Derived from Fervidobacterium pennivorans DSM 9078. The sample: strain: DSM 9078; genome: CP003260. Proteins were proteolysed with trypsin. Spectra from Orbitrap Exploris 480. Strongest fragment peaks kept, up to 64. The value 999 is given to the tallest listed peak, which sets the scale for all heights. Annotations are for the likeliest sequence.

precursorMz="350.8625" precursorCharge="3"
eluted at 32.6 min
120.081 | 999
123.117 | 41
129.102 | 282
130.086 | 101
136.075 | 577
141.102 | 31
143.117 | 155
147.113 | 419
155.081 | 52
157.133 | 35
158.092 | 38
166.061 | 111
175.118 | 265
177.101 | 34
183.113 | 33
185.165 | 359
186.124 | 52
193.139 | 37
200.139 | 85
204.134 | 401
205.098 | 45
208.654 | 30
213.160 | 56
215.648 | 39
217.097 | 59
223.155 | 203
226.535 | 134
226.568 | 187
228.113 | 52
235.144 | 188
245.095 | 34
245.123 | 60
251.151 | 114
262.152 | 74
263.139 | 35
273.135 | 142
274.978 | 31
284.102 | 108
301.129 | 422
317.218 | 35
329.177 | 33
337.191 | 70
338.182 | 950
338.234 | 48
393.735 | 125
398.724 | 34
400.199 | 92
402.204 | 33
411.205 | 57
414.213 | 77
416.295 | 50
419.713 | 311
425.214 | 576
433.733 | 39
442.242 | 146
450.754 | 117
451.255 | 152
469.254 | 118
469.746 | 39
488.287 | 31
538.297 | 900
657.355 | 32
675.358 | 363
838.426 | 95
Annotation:
175.118 → y1
262.152 → y2
425.214 → y3
538.297 → y4
675.358 → y5
338.182 → y5 2+
838.426 → y6
419.713 → y6 2+
213.160 → b2
158.092 → y1-NH3
245.123 → y2-NH3
329.177 → y5-H2O 2+
411.205 → y6-NH3 2+
185.165 → a2
223.155 → int HI-CO
235.144 → int VY-CO
251.151 → int HI
263.139 → int VY
273.135 → int YH-CO
301.129 → int YH
400.199 → int VYH
414.213 → int YHI
136.075 → immonium Y
Candidates, best first:
#1 LVYHIYSR 0.99
Mods: none
Chemical formula: C50H75N13O12
Precursor error: -0.1 ppm
Matched intensity: 56%
Cleavages seen: 6 of 7
Stretches of unproven order: L1-V2